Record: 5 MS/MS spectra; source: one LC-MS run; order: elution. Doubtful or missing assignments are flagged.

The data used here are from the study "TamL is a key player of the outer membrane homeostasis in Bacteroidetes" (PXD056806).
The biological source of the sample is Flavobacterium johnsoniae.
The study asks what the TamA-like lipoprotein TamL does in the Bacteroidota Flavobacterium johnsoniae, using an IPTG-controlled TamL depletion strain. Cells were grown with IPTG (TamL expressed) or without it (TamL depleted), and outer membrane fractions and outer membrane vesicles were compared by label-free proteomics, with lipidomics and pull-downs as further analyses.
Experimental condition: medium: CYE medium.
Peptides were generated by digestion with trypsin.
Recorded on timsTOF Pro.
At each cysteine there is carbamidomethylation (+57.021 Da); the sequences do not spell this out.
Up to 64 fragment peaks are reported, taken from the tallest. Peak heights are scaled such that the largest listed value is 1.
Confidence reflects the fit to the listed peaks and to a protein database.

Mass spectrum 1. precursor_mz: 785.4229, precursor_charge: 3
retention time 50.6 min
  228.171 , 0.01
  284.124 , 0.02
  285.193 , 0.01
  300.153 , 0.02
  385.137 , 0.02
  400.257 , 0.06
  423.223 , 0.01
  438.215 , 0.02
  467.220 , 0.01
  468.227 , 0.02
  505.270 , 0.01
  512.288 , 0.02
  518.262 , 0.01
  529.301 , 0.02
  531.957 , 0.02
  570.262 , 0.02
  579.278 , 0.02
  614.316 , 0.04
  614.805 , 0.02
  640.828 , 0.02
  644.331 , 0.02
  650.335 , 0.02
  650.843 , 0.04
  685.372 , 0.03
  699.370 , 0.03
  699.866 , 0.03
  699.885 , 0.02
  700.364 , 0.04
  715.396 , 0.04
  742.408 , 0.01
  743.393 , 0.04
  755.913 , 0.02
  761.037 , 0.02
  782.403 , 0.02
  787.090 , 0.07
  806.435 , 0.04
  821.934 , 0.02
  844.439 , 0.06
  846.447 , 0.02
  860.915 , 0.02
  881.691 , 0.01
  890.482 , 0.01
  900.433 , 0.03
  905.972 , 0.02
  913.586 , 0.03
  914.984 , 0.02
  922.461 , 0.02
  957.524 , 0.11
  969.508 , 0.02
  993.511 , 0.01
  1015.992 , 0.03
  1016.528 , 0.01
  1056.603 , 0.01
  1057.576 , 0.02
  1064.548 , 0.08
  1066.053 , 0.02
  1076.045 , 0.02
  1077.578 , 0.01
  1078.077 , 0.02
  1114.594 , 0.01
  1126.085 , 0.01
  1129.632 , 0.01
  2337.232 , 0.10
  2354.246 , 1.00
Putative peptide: KVGSETIKGDPDAVLTVDEPVGK
Match confidence: 99%
Alternatives: nothing close
Elemental formula: C102H172N26O37 | Precursor error: +3.9 ppm | Observed mass: 2353.247 Da
Identified fragments:
  228.171 , 0.01 (b2)
  284.124 , 0.02 (int(PDA))
  285.193 , 0.01 (b3)
  300.153 , 0.02 (unassigned)
  385.137 , 0.02 (int(GDPD))
  400.257 , 0.06 (y4)
  423.223 , 0.01 (unassigned)
  438.215 , 0.02 (unassigned)
  467.220 , 0.01 (unassigned)
  468.227 , 0.02 (unassigned)
  505.270 , 0.01 (unassigned)
  512.288 , 0.02 (unassigned)
  518.262 , 0.01 (unassigned)
  529.301 , 0.02 (y5)
  531.957 , 0.02 (unassigned)
  570.262 , 0.02 (unassigned)
  579.278 , 0.02 (unassigned)
  614.316 , 0.04 (b12^2)
  614.805 , 0.02 (unassigned)
  640.828 , 0.02 (b13-H2O^2)
  644.331 , 0.02 (y6)
  650.335 , 0.02 (unassigned)
  650.843 , 0.04 (unassigned)
  685.372 , 0.03 (unassigned)
  699.370 , 0.03 (b14^2)
  699.866 , 0.03 (b14^2+i)
  699.885 , 0.02 (unassigned)
  700.364 , 0.04 (b14^2+2i)
  715.396 , 0.04 (b7)
  742.408 , 0.01 (unassigned)
  743.393 , 0.04 (y7)
  755.913 , 0.02 (b15^2)
  761.037 , 0.02 (unassigned)
  782.403 , 0.02 (unassigned)
  787.090 , 0.07 (unassigned)
  806.435 , 0.04 (b16^2)
  821.934 , 0.02 (unassigned)
  844.439 , 0.06 (y8)
  846.447 , 0.02 (unassigned)
  860.915 , 0.02 (unassigned)
  881.691 , 0.01 (unassigned)
  890.482 , 0.01 (unassigned)
  900.433 , 0.03 (unassigned)
  905.972 , 0.02 (unassigned)
  913.586 , 0.03 (unassigned)
  914.984 , 0.02 (unassigned)
  922.461 , 0.02 (unassigned)
  957.524 , 0.11 (y9)
  969.508 , 0.02 (b19-NH3^2)
  993.511 , 0.01 (unassigned)
  1015.992 , 0.03 (unassigned)
  1016.528 , 0.01 (unassigned)
  1056.603 , 0.01 (y10)
  1057.576 , 0.02 (unassigned)
  1064.548 , 0.08 (unassigned)
  1066.053 , 0.02 (unassigned)
  1076.045 , 0.02 (unassigned)
  1077.578 , 0.01 (unassigned)
  1078.077 , 0.02 (unassigned)
  1114.594 , 0.01 (unassigned)
  1126.085 , 0.01 (unassigned)
  1129.632 , 0.01 (unassigned)
  2337.232 , 0.10 (unassigned)
  2354.246 , 1.00 (prec)

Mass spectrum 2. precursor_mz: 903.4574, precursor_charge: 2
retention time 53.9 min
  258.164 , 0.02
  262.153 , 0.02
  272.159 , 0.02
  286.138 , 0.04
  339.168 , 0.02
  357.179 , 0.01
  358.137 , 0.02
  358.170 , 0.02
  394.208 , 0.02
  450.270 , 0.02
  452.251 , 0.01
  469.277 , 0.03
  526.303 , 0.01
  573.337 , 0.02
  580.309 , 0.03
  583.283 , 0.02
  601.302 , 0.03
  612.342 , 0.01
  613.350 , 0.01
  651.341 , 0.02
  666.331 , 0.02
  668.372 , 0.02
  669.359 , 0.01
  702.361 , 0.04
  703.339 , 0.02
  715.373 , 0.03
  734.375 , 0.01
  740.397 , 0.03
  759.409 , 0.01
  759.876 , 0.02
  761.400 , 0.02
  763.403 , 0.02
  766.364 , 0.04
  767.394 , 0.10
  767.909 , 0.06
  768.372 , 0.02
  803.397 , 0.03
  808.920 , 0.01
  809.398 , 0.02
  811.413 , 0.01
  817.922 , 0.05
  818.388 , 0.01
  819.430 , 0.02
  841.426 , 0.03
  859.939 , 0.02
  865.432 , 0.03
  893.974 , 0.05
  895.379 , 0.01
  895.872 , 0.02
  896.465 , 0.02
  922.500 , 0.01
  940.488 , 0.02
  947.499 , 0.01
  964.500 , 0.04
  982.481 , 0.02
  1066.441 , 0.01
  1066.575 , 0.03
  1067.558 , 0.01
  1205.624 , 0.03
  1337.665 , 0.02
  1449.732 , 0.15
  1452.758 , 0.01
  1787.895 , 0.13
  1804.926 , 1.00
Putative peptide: SPTAPFTTSTLQQEAAR
Match confidence: 90%
Alternatives: nothing close
Elemental formula: C77H124N22O28 | Precursor error: +2.6 ppm | Taxon: Flavobacterium johnsoniae | Observed mass: 1804.900 Da
Identified fragments:
  258.164 , 0.02 (unassigned)
  262.153 , 0.02 (unassigned)
  272.159 , 0.02 (unassigned)
  286.138 , 0.04 (b3)
  339.168 , 0.02 (b4-H2O)
  357.179 , 0.01 (b4)
  358.137 , 0.02 (unassigned)
  358.170 , 0.02 (unassigned)
  394.208 , 0.02 (unassigned)
  450.270 , 0.02 (unassigned)
  452.251 , 0.01 (unassigned)
  469.277 , 0.03 (unassigned)
  526.303 , 0.01 (unassigned)
  573.337 , 0.02 (unassigned)
  580.309 , 0.03 (unassigned)
  583.283 , 0.02 (b6-H2O)
  601.302 , 0.03 (b6)
  612.342 , 0.01 (unassigned)
  613.350 , 0.01 (unassigned)
  651.341 , 0.02 (unassigned)
  666.331 , 0.02 (unassigned)
  668.372 , 0.02 (unassigned)
  669.359 , 0.01 (unassigned)
  702.361 , 0.04 (y6)
  703.339 , 0.02 (unassigned)
  715.373 , 0.03 (unassigned)
  734.375 , 0.01 (unassigned)
  740.397 , 0.03 (unassigned)
  759.409 , 0.01 (unassigned)
  759.876 , 0.02 (unassigned)
  761.400 , 0.02 (unassigned)
  763.403 , 0.02 (unassigned)
  766.364 , 0.04 (unassigned)
  767.394 , 0.10 (unassigned)
  767.909 , 0.06 (unassigned)
  768.372 , 0.02 (unassigned)
  803.397 , 0.03 (b8)
  808.920 , 0.01 (unassigned)
  809.398 , 0.02 (unassigned)
  811.413 , 0.01 (y15^2)
  817.922 , 0.05 (unassigned)
  818.388 , 0.01 (unassigned)
  819.430 , 0.02 (unassigned)
  841.426 , 0.03 (unassigned)
  859.939 , 0.02 (y16^2)
  865.432 , 0.03 (unassigned)
  893.974 , 0.05 (unassigned)
  895.379 , 0.01 (unassigned)
  895.872 , 0.02 (unassigned)
  896.465 , 0.02 (unassigned)
  922.500 , 0.01 (unassigned)
  940.488 , 0.02 (unassigned)
  947.499 , 0.01 (unassigned)
  964.500 , 0.04 (unassigned)
  982.481 , 0.02 (unassigned)
  1066.441 , 0.01 (unassigned)
  1066.575 , 0.03 (unassigned)
  1067.558 , 0.01 (unassigned)
  1205.624 , 0.03 (y11)
  1337.665 , 0.02 (unassigned)
  1449.732 , 0.15 (y13)
  1452.758 , 0.01 (unassigned)
  1787.895 , 0.13 (unassigned)
  1804.926 , 1.00 (unassigned)

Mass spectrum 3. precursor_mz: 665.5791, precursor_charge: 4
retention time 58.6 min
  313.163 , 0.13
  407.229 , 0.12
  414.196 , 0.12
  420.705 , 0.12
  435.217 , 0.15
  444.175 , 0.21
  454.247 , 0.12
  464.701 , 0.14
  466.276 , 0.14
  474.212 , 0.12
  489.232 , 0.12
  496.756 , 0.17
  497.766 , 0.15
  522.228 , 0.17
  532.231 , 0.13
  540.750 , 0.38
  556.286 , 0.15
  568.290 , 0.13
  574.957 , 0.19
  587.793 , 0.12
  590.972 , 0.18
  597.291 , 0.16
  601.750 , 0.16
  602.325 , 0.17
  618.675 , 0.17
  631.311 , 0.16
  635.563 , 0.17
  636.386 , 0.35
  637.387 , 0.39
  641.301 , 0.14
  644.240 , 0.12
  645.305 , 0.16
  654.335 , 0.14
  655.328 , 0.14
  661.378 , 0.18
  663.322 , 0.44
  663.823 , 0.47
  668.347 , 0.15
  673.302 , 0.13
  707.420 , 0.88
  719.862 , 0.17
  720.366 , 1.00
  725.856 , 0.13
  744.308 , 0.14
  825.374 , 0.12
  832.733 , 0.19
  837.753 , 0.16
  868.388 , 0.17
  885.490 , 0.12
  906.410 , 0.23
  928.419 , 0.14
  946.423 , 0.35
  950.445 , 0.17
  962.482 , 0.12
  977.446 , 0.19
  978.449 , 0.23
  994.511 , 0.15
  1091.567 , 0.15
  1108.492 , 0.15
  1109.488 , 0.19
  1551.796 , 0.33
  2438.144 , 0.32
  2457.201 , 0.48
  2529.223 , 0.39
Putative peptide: MAGIYHNSAYIIDTDGTEAGLYRK
Match confidence: 90%
Alternatives: nothing close
Elemental formula: C117H179N31O38S | Precursor error: +4.7 ppm | Taxon: Flavobacterium johnsoniae | Observed mass: 2658.287 Da
Identified fragments:
  313.163 , 0.13 (unassigned)
  407.229 , 0.12 (unassigned)
  414.196 , 0.12 (unassigned)
  420.705 , 0.12 (unassigned)
  435.217 , 0.15 (unassigned)
  444.175 , 0.21 (unassigned)
  454.247 , 0.12 (unassigned)
  464.701 , 0.14 (b9-NH3^2)
  466.276 , 0.14 (y3)
  474.212 , 0.12 (unassigned)
  489.232 , 0.12 (unassigned)
  496.756 , 0.17 (unassigned)
  497.766 , 0.15 (y9^2)
  522.228 , 0.17 (unassigned)
  532.231 , 0.13 (unassigned)
  540.750 , 0.38 (unassigned)
  556.286 , 0.15 (unassigned)
  568.290 , 0.13 (unassigned)
  574.957 , 0.19 (unassigned)
  587.793 , 0.12 (unassigned)
  590.972 , 0.18 (unassigned)
  597.291 , 0.16 (y11-NH3^2)
  601.750 , 0.16 (unassigned)
  602.325 , 0.17 (unassigned)
  618.675 , 0.17 (unassigned)
  631.311 , 0.16 (unassigned)
  635.563 , 0.17 (unassigned)
  636.386 , 0.35 (y5)
  637.387 , 0.39 (unassigned)
  641.301 , 0.14 (unassigned)
  644.240 , 0.12 (unassigned)
  645.305 , 0.16 (unassigned)
  654.335 , 0.14 (unassigned)
  655.328 , 0.14 (unassigned)
  661.378 , 0.18 (unassigned)
  663.322 , 0.44 (y12^2)
  663.823 , 0.47 (y12^2+i)
  668.347 , 0.15 (unassigned)
  673.302 , 0.13 (b6)
  707.420 , 0.88 (y6)
  719.862 , 0.17 (y13^2)
  720.366 , 1.00 (unassigned)
  725.856 , 0.13 (unassigned)
  744.308 , 0.14 (unassigned)
  825.374 , 0.12 (unassigned)
  832.733 , 0.19 (unassigned)
  837.753 , 0.16 (unassigned)
  868.388 , 0.17 (unassigned)
  885.490 , 0.12 (unassigned)
  906.410 , 0.23 (unassigned)
  928.419 , 0.14 (unassigned)
  946.423 , 0.35 (unassigned)
  950.445 , 0.17 (unassigned)
  962.482 , 0.12 (unassigned)
  977.446 , 0.19 (unassigned)
  978.449 , 0.23 (unassigned)
  994.511 , 0.15 (unassigned)
  1091.567 , 0.15 (y10-H2O)
  1108.492 , 0.15 (b10)
  1109.488 , 0.19 (b10+i)
  1551.796 , 0.33 (y14)
  2438.144 , 0.32 (unassigned)
  2457.201 , 0.48 (y22)
  2529.223 , 0.39 (unassigned)

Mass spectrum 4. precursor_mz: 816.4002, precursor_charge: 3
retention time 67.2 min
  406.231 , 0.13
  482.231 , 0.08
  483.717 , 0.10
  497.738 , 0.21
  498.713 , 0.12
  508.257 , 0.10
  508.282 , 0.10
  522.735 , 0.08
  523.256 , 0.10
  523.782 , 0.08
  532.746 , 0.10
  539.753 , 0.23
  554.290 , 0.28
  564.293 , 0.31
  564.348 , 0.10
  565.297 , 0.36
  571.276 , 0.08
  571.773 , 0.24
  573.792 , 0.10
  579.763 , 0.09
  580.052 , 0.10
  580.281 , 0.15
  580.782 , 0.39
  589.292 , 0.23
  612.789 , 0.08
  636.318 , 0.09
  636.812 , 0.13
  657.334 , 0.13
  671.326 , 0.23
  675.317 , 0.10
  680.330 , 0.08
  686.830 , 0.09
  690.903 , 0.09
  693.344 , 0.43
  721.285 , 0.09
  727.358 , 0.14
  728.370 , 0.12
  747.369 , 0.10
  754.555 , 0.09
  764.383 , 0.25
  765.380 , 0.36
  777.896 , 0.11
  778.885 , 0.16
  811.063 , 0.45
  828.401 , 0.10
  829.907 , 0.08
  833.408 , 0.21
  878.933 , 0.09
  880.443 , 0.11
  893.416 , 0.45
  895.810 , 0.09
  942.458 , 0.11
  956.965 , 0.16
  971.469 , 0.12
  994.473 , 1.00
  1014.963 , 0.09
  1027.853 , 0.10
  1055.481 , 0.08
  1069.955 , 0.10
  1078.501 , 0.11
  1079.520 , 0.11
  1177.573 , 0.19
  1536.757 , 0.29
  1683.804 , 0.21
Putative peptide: EKEVNDLYSVYITEAEGTTGTK
Match confidence: 90%
Alternatives: nothing close
Elemental formula: C106H167N25O41 | Precursor error: +1.5 ppm | Taxon: Flavobacterium johnsoniae | Observed mass: 2446.179 Da
Identified fragments:
  406.231 , 0.13 (y4)
  482.231 , 0.08 (unassigned)
  483.717 , 0.10 (unassigned)
  497.738 , 0.21 (y10^2)
  498.713 , 0.12 (unassigned)
  508.257 , 0.10 (unassigned)
  508.282 , 0.10 (unassigned)
  522.735 , 0.08 (unassigned)
  523.256 , 0.10 (unassigned)
  523.782 , 0.08 (unassigned)
  532.746 , 0.10 (unassigned)
  539.753 , 0.23 (b9^2)
  554.290 , 0.28 (y11^2)
  564.293 , 0.31 (y6)
  564.348 , 0.10 (unassigned)
  565.297 , 0.36 (unassigned)
  571.276 , 0.08 (unassigned)
  571.773 , 0.24 (unassigned)
  573.792 , 0.10 (unassigned)
  579.763 , 0.09 (unassigned)
  580.052 , 0.10 (unassigned)
  580.281 , 0.15 (b10-H2O^2)
  580.782 , 0.39 (b10-NH3^2)
  589.292 , 0.23 (b10^2)
  612.789 , 0.08 (unassigned)
  636.318 , 0.09 (unassigned)
  636.812 , 0.13 (unassigned)
  657.334 , 0.13 (unassigned)
  671.326 , 0.23 (unassigned)
  675.317 , 0.10 (unassigned)
  680.330 , 0.08 (unassigned)
  686.830 , 0.09 (unassigned)
  690.903 , 0.09 (unassigned)
  693.344 , 0.43 (y7)
  721.285 , 0.09 (unassigned)
  727.358 , 0.14 (b12^2)
  728.370 , 0.12 (unassigned)
  747.369 , 0.10 (unassigned)
  754.555 , 0.09 (unassigned)
  764.383 , 0.25 (y8)
  765.380 , 0.36 (unassigned)
  777.896 , 0.11 (b13^2)
  778.885 , 0.16 (unassigned)
  811.063 , 0.45 (unassigned)
  828.401 , 0.10 (b7)
  829.907 , 0.08 (unassigned)
  833.408 , 0.21 (b14-H2O^2)
  878.933 , 0.09 (unassigned)
  880.443 , 0.11 (unassigned)
  893.416 , 0.45 (y9)
  895.810 , 0.09 (unassigned)
  942.458 , 0.11 (b16^2)
  956.965 , 0.16 (unassigned)
  971.469 , 0.12 (unassigned)
  994.473 , 1.00 (y10)
  1014.963 , 0.09 (unassigned)
  1027.853 , 0.10 (unassigned)
  1055.481 , 0.08 (unassigned)
  1069.955 , 0.10 (unassigned)
  1078.501 , 0.11 (b9)
  1079.520 , 0.11 (unassigned)
  1177.573 , 0.19 (b10)
  1536.757 , 0.29 (b13-H2O)
  1683.804 , 0.21 (b14)

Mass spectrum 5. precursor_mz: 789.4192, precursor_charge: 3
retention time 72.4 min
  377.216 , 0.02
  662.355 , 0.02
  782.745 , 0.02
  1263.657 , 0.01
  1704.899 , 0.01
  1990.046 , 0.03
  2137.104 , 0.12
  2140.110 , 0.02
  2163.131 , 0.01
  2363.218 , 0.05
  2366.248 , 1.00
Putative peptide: TKFDGIVSTITSNGKEIIEEGK
Match confidence: 60%
Alternatives: nothing close
Observed mass: 2365.236 Da
Identified fragments:
  377.216 , 0.02 (b3)
  662.355 , 0.02 (b6)
  782.745 , 0.02 (unassigned)
  1263.657 , 0.01 (unassigned)
  1704.899 , 0.01 (y16)
  1990.046 , 0.03 (y19)
  2137.104 , 0.12 (y20)
  2140.110 , 0.02 (unassigned)
  2163.131 , 0.01 (b20)
  2363.218 , 0.05 (unassigned)
  2366.248 , 1.00 (prec)